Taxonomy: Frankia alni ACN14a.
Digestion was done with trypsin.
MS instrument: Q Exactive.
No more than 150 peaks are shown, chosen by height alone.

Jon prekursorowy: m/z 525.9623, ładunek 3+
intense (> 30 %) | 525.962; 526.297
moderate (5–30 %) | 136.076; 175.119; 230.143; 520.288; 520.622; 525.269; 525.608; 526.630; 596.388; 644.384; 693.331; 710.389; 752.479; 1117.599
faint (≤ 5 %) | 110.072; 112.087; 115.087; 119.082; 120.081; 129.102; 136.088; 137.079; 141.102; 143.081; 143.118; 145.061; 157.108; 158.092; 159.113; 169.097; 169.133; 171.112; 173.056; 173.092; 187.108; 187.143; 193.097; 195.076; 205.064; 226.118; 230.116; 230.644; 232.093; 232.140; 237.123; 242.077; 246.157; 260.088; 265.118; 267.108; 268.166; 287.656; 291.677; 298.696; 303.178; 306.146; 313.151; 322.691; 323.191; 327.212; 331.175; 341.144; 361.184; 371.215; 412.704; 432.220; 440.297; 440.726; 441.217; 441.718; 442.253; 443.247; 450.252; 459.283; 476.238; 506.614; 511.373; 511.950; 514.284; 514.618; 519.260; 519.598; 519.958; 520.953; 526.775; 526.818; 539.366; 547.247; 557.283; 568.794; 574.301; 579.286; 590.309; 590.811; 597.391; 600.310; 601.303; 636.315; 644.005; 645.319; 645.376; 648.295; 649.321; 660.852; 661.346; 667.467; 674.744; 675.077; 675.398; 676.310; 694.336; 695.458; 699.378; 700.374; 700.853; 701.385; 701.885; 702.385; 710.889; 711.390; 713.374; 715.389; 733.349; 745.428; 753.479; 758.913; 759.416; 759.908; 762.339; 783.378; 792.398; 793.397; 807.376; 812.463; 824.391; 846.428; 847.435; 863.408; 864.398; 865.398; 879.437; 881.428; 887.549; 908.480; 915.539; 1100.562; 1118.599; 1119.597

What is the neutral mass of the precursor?
Take the m/z, subtract 1.00728, multiply what remains by 3, and you get 1574.865 Da.

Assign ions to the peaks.
175.119 y1, 459.283 y4, 230.143 y4++, 574.301 y5, 287.656 y5++, 661.346 y6, 331.175 y6++, 412.704 y7++, 881.428 y8, 441.217 y8++, 519.260 y10++, 568.794 y11++, 660.852 y13++, 710.389 y14++, 327.212 b3, 440.297 b4, 539.366 b5, 596.388 b6, 298.696 b6++, 695.458 b7, 752.479 b8, 915.539 b9, 1117.599 b11, 701.385 b14++, 157.108 y1-H2O, 158.092 y1-NH3, 371.215 y3-NH3, 442.253 y4-NH3, 557.283 y5-NH3, 807.376 y7-NH3, 863.408 y8-H2O, 864.398 y8-NH3, 120.081 b2-NH3++, 511.373 a5, 667.467 a7, 887.549 a9, 519.958 precursor-H2O+++, 520.288 precursor-NH3+++, 525.962 precursor+++, 143.118 VA-CO internal, 171.112 VA internal, 112.087 immonium R-NH3, 136.076 immonium Y, 137.079 immonium Y 13C, 230.644 y4++ 13C, 441.718 y8++ 13C, 520.622 precursor-NH3+++ 13C, 520.953 precursor-NH3+++ 13C2, 526.297 precursor+++ 13C, 526.630 precursor+++ 13C2, 597.391 b6 13C, 701.885 b14++ 13C, 702.385 b14++ 13C2, 710.889 y14++ 13C, 711.390 y14++ 13C2, 753.479 b8 13C, 865.398 y8-NH3 13C, 1118.599 b11 13C, 1119.597 b11 13C2

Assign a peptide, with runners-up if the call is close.
RVAIVGVGYSDAGRR
Confidence: high
Likely also present: GGTRVEVLNTDAEGR (3+, m/z 525.27): 232.140 y2, 361.184 y3, 432.220 y4, 547.247 y5, 600.310 b6, 648.295 y6, 699.378 b7, 762.339 y7, 812.463 b8